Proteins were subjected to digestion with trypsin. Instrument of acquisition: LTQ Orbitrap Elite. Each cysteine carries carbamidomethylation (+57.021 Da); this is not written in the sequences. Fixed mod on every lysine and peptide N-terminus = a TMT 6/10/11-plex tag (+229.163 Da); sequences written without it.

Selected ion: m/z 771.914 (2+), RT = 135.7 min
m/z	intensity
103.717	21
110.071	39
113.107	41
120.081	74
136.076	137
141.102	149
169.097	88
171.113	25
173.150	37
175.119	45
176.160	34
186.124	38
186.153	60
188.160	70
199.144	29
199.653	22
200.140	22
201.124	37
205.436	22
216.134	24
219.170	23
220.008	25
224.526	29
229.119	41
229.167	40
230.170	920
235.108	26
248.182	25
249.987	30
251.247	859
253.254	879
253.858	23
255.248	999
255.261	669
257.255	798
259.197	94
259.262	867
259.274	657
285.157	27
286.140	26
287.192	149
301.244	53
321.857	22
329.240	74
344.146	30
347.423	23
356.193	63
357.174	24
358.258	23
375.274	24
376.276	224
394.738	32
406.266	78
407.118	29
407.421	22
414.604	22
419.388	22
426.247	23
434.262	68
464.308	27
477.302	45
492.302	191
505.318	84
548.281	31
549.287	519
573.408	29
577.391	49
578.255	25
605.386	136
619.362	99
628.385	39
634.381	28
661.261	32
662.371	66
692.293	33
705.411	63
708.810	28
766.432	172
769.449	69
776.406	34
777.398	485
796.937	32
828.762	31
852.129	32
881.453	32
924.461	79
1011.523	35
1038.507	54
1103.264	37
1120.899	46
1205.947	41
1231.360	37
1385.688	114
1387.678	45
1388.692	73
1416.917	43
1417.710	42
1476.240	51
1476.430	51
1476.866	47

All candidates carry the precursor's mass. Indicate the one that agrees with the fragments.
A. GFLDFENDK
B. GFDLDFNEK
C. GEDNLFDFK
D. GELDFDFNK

Result: B, GFDLDFNEK.

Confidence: 0.99
Ion assignments: 120.081 (immonium F); 230.170 (cleaved tag); 259.197 (a1); 287.192 (b1); 376.276 (y1); 406.266 (a2); 434.262 (b2); 505.318 (y2); 549.287 (b3); 619.362 (y3); 662.371 (b4); 766.432 (y4); 777.398 (b5); 881.453 (y5); 924.461 (b6); 1038.507 (b7)